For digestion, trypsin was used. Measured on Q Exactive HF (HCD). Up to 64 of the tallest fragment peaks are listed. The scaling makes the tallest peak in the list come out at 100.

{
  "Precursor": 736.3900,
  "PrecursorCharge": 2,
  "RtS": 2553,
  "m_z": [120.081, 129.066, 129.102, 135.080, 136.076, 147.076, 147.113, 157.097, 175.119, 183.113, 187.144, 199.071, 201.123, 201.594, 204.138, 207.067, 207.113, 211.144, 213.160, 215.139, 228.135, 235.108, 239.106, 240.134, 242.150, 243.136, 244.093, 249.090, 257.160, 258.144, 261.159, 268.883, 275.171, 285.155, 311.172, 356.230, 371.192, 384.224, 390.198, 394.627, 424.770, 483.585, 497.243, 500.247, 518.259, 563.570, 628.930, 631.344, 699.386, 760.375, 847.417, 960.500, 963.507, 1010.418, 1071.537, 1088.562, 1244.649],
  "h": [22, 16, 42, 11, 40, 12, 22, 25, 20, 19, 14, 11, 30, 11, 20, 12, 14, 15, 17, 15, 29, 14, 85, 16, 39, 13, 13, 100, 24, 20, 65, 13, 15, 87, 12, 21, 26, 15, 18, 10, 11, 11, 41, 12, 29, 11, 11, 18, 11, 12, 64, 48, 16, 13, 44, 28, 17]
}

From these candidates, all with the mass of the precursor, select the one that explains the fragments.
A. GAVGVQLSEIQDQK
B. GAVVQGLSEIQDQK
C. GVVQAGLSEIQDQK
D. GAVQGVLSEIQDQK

Option A. b and y ions with a match: 13 for A, 11 for B, 11 for C and 11 for D.

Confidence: 99%
Fragment matches: b2 at 129.066, y1-H2O at 129.102, y1 at 147.113, b3 at 228.135, y2-H2O at 257.160, y2-NH3 at 258.144, y2 at 275.171, b4 at 285.155, a5 at 356.230, int EIQ at 371.192, b5 at 384.224, y3 at 390.198, y4-H2O at 500.247, y4 at 518.259, y5 at 631.344, y7 at 847.417, y8 at 960.500, y9-NH3 at 1071.537, y9 at 1088.562, y11 at 1244.649